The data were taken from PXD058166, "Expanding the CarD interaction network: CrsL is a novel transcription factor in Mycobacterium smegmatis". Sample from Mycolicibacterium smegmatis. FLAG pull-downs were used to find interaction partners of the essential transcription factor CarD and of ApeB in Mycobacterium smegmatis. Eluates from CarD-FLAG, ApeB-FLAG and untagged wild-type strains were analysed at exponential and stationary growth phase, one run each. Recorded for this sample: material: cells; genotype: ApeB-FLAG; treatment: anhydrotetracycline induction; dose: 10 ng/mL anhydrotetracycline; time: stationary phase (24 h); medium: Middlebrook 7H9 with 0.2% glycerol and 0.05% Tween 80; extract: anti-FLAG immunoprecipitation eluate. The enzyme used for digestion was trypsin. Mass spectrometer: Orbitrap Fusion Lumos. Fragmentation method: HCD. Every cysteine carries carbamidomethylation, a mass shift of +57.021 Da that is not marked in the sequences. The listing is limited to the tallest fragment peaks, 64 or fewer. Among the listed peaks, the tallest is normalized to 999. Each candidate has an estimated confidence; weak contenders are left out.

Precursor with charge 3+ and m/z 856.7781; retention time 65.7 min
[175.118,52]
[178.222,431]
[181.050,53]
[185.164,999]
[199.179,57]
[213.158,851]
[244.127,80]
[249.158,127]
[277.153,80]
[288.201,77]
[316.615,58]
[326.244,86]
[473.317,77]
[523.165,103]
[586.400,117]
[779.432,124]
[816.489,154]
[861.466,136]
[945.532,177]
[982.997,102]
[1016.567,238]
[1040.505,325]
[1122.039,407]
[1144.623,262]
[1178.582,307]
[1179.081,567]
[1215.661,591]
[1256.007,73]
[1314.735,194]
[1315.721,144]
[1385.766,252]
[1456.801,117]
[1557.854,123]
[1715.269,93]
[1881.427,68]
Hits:
1. VIIYDDEYTAAVAQAETELGKLR, 99%
Mods: none
Formula: C114H182N28O39
Mass error: +0.2 ppm
Share of listed intensity explained: 86%
Cleavages seen: 17 of 22
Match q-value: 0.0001
Neutral mass: 2567.312 Da
Residues whose order the peaks leave open: V1-I2, D6-Y8, T17-E18, G20-K21
Annotated peaks:
  175.12 y1+
  185.16 a2+
  213.16 b2+
  244.13 internal TAA
  249.16 internal IY-CO
  277.15 internal IY
  288.20 y2+
  326.24 b3+
  473.32 y4+
  523.17 internal YDDE
  586.40 y5+
  779.43 y15++
  816.49 y7+
  945.53 y8+
  983.00 y18++
  1016.57 y9+
  1040.51 y19++
  1122.04 y20++
  1144.62 y10+
  1178.58 y21++
  1179.08 y21++ iso1
  1215.66 y11+
  1314.74 y12+
  1385.77 y13+
  1456.80 y14+
  1557.85 y15+